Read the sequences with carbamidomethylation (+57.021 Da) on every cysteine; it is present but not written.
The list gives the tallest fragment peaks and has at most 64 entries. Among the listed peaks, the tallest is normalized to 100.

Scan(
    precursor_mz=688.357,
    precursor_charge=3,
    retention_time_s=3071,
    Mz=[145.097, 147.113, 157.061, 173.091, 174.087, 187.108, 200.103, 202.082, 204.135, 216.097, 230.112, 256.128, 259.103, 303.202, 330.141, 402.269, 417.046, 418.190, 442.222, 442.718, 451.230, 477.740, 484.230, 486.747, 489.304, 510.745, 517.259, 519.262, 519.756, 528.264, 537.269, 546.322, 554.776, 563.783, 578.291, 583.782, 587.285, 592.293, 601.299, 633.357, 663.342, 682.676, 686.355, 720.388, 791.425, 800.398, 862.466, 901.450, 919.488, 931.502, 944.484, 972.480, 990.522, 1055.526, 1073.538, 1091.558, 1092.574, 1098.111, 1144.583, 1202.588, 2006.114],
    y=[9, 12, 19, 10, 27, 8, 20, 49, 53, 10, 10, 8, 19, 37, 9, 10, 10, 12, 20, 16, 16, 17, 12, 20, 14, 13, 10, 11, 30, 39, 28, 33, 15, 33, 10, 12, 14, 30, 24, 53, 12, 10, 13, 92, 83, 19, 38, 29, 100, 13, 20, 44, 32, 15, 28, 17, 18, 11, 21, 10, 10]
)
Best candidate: NSGATRVNTATAGAASSGSVVGK
ID confidence: firm, 99%
Close rivals: nothing close
PTMs: none
Elemental formula: C82H143N29O33
Matched intensity: 82%
Backbone bonds with an ion: 20 of 22
Precursor neutral mass: 2062.049 Da
Peaks accounted for: y11 919.49 | y8 720.39 | y9 791.43 | y7 633.36 | y2 204.14 | b2 202.08 | b10 972.48 | b11-H2O++ 528.26 | y10 862.47 | y3 303.20 | b12-H2O++ 563.78 | y6 546.32 | y12 990.52 | b13-H2O++ 592.29 | b9 901.45 | b11 1073.54 | b11++ 537.27 | a2 174.09 | b13++ 601.30 | b12 1144.58 | b9-H2O++ 442.22 | AGA internal 200.10 | b10++ 486.75 | b3 259.10 | b8 800.40 | y13 1091.56 | b10-H2O++ 477.74 | b9-NH3++ 442.72 | b9++ 451.23 | b11-H2O 1055.53 | y5 489.30 | b6 587.29 | b7 686.36 | y1 147.11 | y4 402.27 | NT internal 216.10 | AT internal 173.09 | GAT internal 230.11 | precursor-NH3+++ 682.68 | b4 330.14 | AT-CO internal 145.10 | y2-NH3 187.11

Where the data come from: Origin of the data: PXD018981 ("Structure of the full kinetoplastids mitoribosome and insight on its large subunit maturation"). Species listed for the study: Leishmania tarentolae and Trypanosoma cruzi cruzi. Digested with trypsin. Data acquired on Q Exactive.